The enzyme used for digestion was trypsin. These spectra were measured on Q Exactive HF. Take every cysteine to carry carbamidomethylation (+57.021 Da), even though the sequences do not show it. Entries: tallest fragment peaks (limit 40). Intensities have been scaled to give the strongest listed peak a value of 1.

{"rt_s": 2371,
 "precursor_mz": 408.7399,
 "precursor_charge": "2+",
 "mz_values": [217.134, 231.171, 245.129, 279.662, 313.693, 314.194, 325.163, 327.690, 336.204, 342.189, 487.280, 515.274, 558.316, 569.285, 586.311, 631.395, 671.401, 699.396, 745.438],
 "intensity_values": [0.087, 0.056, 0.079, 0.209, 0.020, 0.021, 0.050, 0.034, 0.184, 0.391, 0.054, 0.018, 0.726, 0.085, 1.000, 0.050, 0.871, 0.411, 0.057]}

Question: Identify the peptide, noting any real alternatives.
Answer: QGRMLLV - 0.90

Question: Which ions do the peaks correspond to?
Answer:
231.171,y2
245.129,internal ML
314.194,a3
325.163,b3-17
342.189,b3
558.316,a5
569.285,b5-17
586.311,b5
631.395,y5
671.401,a6
699.396,b6